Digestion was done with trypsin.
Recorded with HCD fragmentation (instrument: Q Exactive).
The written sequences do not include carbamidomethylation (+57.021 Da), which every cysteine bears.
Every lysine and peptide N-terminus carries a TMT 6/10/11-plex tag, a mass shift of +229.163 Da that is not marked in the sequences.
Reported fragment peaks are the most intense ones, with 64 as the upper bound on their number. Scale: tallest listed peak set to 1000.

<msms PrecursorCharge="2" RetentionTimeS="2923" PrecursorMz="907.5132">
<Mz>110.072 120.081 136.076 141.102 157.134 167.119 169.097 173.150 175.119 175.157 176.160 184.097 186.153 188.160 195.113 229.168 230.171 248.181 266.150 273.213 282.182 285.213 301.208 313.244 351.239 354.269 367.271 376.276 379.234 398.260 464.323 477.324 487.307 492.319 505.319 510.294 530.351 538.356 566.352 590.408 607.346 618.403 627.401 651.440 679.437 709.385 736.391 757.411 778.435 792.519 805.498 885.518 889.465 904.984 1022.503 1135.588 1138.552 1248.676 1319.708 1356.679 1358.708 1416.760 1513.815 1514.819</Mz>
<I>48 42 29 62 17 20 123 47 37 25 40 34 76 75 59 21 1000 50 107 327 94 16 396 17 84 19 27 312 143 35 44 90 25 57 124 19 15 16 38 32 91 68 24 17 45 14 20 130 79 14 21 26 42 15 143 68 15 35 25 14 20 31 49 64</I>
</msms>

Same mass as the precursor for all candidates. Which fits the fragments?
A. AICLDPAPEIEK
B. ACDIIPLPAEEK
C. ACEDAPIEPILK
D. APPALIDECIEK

D
Tally of matched b and y ions: 6 for A, 5 for B, 4 for C and 16 for D.

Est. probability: 0.99
What each peak is: 141.102 internal-PA-CO, 167.119 internal-PP-CO, 169.097 internal-PA, 195.113 internal-PP, 230.171 cleaved tag, 266.150 internal-PPA, 273.213 a1, 282.182 internal-PAL, 301.208 b1, 376.276 y1, 379.234 internal-PPAL, 398.260 b2, 487.307 y2-H2O, 492.319 internal-PPALI, 505.319 y2, 510.294 internal-PALID, 538.356 a4, 566.352 b4, 607.346 internal-PPALID, 618.403 y3, 651.440 a5, 679.437 b5, 757.411 y11^2, 778.435 y4, 792.519 b6, 889.465 y5-H2O, 1022.503 y6, 1135.588 y7, 1248.676 y8, 1319.708 y9, 1416.760 y10, 1513.815 y11, 1514.819 y11 M+1